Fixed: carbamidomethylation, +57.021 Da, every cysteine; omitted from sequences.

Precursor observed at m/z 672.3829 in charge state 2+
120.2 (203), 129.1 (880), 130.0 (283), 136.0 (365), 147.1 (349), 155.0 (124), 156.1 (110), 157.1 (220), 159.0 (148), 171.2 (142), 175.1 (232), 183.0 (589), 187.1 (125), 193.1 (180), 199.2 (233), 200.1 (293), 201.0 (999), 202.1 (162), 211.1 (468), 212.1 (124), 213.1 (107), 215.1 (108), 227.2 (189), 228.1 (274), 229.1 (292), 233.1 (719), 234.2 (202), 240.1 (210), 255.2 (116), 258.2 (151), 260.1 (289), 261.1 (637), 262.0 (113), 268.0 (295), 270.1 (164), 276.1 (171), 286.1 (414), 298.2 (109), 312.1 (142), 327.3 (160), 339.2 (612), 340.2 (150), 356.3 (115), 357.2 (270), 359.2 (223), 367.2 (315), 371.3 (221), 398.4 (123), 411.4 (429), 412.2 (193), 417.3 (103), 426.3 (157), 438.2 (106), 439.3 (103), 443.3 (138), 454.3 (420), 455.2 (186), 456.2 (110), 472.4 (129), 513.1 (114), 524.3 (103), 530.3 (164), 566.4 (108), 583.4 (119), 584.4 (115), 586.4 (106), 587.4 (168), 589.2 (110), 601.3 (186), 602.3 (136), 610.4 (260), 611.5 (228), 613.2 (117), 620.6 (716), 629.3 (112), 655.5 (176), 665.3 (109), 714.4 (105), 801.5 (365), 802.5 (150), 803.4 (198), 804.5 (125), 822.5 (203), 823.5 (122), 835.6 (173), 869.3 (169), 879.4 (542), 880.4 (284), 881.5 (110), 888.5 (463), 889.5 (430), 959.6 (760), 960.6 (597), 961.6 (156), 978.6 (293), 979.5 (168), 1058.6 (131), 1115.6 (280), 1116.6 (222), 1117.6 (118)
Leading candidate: EVGVASSQNLVLK [99%]
Modifications: none; Elemental formula: C58H102N16O20; Intensity explained: 35%; Backbone bonds with an ion: 11 of 12; Observed mass: 1342.751 Da; Residues whose order the peaks leave open: E1-V2
Fragment annotation: 129.1 [y1-H2O], 147.1 [y1], 201.0 [a2], 211.1 [b2-H2O], 229.1 [b2], 258.2 [a3], 260.1 [y2], 286.1 [b3], 357.2 [a4], 359.2 [y3], 367.2 [b4-H2O], 438.2 [b5-H2O], 454.3 [y4-H2O], 472.4 [y4], 586.4 [y5], 714.4 [y6], 801.5 [y7], 802.5 [y7 13C], 888.5 [y8], 959.6 [y9], 960.6 [y9 13C], 1058.6 [y10], 1115.6 [y11], 1116.6 [y11 13C]

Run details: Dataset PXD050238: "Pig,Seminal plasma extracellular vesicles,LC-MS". Species of origin: Sus scrofa domesticus. Conditions of this sample: strain: Yorkshire; material: seminal plasma extracellular vesicles; extract: ultracentrifugation-isolated vesicles, urea lysis, FASP trypsin digest. For digestion, trypsin was used. The spectra come from Orbitrap Fusion, and fragmentation was by HCD. MS2 resolution: low (0.5 m/z tolerance).